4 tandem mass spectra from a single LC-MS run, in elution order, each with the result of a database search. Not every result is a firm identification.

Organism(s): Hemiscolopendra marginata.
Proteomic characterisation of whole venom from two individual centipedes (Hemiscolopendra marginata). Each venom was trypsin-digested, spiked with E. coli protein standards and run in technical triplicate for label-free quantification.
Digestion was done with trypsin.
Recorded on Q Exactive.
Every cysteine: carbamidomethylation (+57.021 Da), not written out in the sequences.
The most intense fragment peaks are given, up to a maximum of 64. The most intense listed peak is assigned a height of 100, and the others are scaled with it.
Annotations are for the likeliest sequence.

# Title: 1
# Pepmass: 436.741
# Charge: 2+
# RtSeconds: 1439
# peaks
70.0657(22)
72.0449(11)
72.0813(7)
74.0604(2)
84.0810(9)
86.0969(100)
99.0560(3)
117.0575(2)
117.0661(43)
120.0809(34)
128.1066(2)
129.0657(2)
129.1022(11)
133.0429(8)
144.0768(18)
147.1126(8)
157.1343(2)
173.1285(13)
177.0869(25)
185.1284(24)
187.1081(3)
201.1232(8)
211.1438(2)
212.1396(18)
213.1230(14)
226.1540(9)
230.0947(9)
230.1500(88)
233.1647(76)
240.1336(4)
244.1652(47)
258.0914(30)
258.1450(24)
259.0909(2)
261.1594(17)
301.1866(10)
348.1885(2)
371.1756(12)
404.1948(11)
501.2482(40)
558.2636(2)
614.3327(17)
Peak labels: -
Sequence: none found

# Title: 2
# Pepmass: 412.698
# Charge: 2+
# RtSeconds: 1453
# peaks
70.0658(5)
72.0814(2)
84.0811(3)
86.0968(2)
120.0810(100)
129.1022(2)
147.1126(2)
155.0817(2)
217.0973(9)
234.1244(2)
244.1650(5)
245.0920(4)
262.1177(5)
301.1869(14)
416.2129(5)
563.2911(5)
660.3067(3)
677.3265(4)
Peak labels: 147.1126 = y1 +K; 244.1650 = y2 +P; 301.1869 = y3 +G; 416.2129 = y4 +N(+0.98); 677.3265 = y6 +NF; 262.1177 = b2 +FN; 129.1022 = y1-18; 245.0920 = b2-17; 234.1244 = a2; 155.0817 = internal-GP; 70.0658 = Imm-P; 84.0811 = Imm-K-17; 120.0810 = Imm-F
Sequence: FNFN(+0.98)GPK
Confidence in the match: 90%
Elemental formula: C39H53N9O11
Matched intensity: 88%
Protein match: Cysteine-rich venom protein (A0A646QDZ6)
Protein positions: 137-143

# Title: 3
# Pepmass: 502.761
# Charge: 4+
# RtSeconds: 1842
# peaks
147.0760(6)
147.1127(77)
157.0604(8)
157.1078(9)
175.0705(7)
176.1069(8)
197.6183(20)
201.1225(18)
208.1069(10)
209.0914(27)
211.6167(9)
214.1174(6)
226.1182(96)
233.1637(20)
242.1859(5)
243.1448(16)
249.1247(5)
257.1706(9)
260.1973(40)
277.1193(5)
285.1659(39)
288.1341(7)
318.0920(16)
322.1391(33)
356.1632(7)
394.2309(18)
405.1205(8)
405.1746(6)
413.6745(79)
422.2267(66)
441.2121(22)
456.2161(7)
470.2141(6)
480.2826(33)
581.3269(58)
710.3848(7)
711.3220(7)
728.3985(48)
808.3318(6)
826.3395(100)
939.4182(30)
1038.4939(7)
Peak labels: 147.1127 = y1 +K; 260.1973 = y2 +L; 480.2826 = y4 +GY; 581.3269 = y5 +T; 728.3985 = y6 +F; 285.1659 = b2 +RQ; 422.2267 = b3 +H; 211.6167 = b3(2+); 711.3220 = b6 +SSD; 356.1632 = b6(2+); 826.3395 = b7 +D; 413.6745 = b7(2+); 939.4182 = b8 +I; 470.2141 = b8(2+); 1038.4939 = b9 +V; 242.1859 = y2-18; 710.3848 = y6-18; 808.3318 = b7-18; 257.1706 = a2; 394.2309 = a3; 147.0760 = internal-SS-28; 157.0604 = internal-SS-18; 175.0705 = internal-SS; 214.1174 = internal-VN; 243.1448 = internal-NK; 249.1247 = internal-FT; 318.0920 = internal-SDD; 322.1391 = internal-TGY
Sequence: RQHSSDDIVNKFTGYLK
Confidence in the match: 75%

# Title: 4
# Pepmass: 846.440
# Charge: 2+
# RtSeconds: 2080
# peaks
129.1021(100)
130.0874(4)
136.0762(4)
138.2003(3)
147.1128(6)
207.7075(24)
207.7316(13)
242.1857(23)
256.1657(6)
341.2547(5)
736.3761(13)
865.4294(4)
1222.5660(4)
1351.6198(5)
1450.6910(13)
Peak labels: 147.1128 = y1 +K; 736.3761 = y6; 865.4294 = y7 +E; 1222.5660 = y10 +DLE; 1351.6198 = y11 +E; 1450.6910 = y12 +V; 242.1857 = b2 +LK; 341.2547 = b3 +V; 129.1021 = y1-18; 130.0874 = y1-17; 136.0762 = Imm-Y
Sequence: LKVEDLEEPESYLK
Confidence in the match: 90%
Elemental formula: C76H122N16O27
Matched intensity: 79%
Protein match: SLPTX10 (A0A646QD99)
Protein positions: 24-37
Termini: one end was not made by the enzyme